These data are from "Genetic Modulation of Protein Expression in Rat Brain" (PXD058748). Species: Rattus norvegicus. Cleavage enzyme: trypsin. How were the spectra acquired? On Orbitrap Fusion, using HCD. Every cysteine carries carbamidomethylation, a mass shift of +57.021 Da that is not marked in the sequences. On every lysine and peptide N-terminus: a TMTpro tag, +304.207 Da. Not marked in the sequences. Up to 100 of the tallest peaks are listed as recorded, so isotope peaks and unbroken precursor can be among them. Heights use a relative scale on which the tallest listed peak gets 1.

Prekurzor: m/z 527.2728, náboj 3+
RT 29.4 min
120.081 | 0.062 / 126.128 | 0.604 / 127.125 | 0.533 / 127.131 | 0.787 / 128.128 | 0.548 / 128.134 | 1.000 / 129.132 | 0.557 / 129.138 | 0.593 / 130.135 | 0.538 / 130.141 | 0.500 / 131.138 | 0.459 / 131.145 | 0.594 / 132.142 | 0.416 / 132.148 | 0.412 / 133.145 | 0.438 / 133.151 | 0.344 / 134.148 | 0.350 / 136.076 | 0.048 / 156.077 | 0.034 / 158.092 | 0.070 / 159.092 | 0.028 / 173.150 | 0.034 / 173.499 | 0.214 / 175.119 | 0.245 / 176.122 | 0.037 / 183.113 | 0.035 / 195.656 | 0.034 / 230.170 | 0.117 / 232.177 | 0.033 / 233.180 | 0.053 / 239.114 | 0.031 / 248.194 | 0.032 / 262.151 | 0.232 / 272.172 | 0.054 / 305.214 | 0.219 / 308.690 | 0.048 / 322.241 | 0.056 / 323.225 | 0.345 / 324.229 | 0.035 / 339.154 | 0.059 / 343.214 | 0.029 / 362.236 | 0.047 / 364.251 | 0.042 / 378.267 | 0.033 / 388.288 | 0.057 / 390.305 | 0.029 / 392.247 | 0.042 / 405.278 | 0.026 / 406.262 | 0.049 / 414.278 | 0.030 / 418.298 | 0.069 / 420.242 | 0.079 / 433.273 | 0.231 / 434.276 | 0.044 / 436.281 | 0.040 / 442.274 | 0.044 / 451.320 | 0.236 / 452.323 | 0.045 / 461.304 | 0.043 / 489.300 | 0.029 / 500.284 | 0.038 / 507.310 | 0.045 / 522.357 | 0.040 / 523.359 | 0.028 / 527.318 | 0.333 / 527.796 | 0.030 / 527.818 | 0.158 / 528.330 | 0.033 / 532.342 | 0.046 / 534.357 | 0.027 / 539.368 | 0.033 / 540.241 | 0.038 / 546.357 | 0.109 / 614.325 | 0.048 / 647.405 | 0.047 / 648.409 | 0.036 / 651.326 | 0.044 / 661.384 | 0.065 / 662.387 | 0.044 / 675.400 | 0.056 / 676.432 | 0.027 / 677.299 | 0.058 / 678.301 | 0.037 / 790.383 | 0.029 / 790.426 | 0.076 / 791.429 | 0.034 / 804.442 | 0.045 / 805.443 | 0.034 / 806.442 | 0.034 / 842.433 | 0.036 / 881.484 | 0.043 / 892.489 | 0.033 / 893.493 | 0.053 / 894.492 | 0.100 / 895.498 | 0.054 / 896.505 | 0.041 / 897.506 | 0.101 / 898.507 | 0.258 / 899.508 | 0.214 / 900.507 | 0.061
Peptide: INEEIHYDSR (confidence 0.99)
Mods: only the fixed ones
Chemical formula: C62[13C]7H107N17[15N]2O23
Error: +0.2 ppm
Share of listed intensity explained: 69%
Bonds covered: 8 of 9
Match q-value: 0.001
Neutral mass: 1578.797 Da
Order not shown by the fragments: Y7-D8
Peaks accounted for:
175.119 → y1
262.151 → y2
540.241 → y4
677.299 → y5
339.154 → y5^2
790.383 → y6
418.298 → b1
532.342 → b2
661.384 → b3
790.426 → b4
158.092 → y1-NH3
651.326 → b8-NH3^2
390.305 → a1
136.076 → Imm-Y
305.214 → tag ion
126.128 → reporter ion
127.125 → reporter ion
127.131 → reporter ion
128.128 → reporter ion
128.134 → reporter ion
129.132 → reporter ion
129.138 → reporter ion
130.135 → reporter ion
130.141 → reporter ion
131.138 → reporter ion
131.145 → reporter ion
132.142 → reporter ion
132.148 → reporter ion
133.145 → reporter ion
133.151 → reporter ion
134.148 → reporter ion
176.122 → y1 13C
662.387 → b3 13C
678.301 → y5 13C
791.429 → b4 13C